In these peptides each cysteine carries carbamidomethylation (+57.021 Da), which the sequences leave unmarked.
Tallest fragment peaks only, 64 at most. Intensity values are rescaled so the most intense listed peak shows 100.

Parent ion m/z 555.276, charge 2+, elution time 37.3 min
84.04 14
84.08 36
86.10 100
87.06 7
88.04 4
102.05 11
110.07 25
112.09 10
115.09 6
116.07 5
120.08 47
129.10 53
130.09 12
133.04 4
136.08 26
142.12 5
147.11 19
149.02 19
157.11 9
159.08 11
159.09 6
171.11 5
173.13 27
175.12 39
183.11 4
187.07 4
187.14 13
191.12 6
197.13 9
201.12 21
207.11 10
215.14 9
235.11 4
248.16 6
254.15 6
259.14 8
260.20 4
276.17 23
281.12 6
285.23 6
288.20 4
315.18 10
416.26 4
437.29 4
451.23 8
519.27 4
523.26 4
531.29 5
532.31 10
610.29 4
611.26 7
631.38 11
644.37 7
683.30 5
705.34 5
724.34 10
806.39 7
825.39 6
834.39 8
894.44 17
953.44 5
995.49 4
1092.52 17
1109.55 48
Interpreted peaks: y1 +R at 175.12 | y2 +T at 276.17 | y6 at 825.39 | y7 +Q at 953.44 | b4 at 519.27 | b6 +WE at 834.39 | y1-H2O at 157.11 | y2-NH3 at 259.14 | a6 at 806.39 | parent at 1109.55 | imm(E-H2O) at 84.04 | imm(E) at 102.05 | imm(R-NH3) at 112.09 | imm(F) at 120.08 | imm(W) at 159.09
Possible peptides:
- RQFSWETR (secure)
Chemical formula: C49H72N16O14
Matched intensity: 29%
Cleavages seen: 5 of 7
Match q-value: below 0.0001
From protein: HTH La-type RNA-binding domain-containing protein (A0A3Q0KF80)
Order taken from the database: F3-S4, W5-E6
Looks chimeric with: ITGLNSGYQR (2+, m/z 554.79): b2 at 215.14 | y4 at 523.26 | y5 at 610.29 | y6 at 724.34 | y8 at 894.44 | y9 at 995.49

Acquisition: The sample is from Schistosoma mansoni. Conditions of this sample: material: male posterior third (back end); time: adult, 45 days after mouse infection; sex: male. For digestion, trypsin was used.